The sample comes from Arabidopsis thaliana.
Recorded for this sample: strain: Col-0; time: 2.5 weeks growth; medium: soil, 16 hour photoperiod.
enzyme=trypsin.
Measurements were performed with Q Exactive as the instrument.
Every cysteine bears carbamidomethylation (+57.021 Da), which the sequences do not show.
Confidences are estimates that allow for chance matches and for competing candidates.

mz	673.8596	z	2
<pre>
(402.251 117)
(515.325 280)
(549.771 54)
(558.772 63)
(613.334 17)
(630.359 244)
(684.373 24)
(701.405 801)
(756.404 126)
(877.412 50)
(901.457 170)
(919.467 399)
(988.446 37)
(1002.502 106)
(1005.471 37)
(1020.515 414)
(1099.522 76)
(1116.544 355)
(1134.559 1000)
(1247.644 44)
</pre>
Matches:
- VINTW[Dioxidation]ADIINR 90%
Elemental formula: C59H95N17O19 | Calculated monoisotopic mass: 1345.6990 Da | Precursor mass error: +4.2 ppm | Matched intensity: 67% | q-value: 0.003 | Organism: Arabidopsis thaliana | Precursor neutral mass: 1345.705 Da
Peak annotations:
* 402.251 = y3
* 630.359 = y5
* 919.467 = y7
* 1020.515 = y8
* 1134.559 = y9
* 1247.644 = y10
* 613.334 = y5-NH3
* 684.373 = y6-NH3
* 901.457 = y7-H2O
* 1002.502 = y8-H2O
* 1116.544 = y9-H2O
* 558.772 = y9-H2O^2+